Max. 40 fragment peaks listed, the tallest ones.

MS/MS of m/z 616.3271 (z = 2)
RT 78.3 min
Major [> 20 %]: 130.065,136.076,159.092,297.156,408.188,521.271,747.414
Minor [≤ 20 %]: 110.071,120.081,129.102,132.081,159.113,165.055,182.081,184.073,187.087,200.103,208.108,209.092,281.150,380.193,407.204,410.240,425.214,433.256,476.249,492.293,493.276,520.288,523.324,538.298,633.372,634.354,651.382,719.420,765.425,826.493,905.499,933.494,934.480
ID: QPAQLLNWVY (prob. 0.99)
Mass error: -0.0 ppm | Neutral mass: 1230.640 Da
Peaks accounted for: 159.092 [W immonium], 747.414 [b7-H2O], 521.271 [b5-NH3], 408.188 [b4-NH3], 136.076 [Y immonium], 297.156 [b3], 765.425 [b7], 182.081 [y1], 200.103 [internal-AQ], 538.298 [b5], 410.240 [internal-PAQL], 651.382 [b6], 934.480 [b8-NH3], 520.288 [b5-H2O], 633.372 [b6-H2O], 407.204 [b4-H2O], 523.324 [internal-PAQLL], 425.214 [b4], 209.092 [b2-NH3], 933.494 [b8-H2O], 634.354 [b6-NH3], 208.108 [b2-H2O], 281.150 [y2]

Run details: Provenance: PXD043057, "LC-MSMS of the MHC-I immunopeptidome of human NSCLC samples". Derived from Homo sapiens. Conditions of this sample: material: lung tumor tissue; clinical group: non-small cell lung carcinoma; extract: MHC class I immunoprecipitation (W6/32), eluted peptides. No protease was added before measurement. For these measurements the instrument was orbitrap.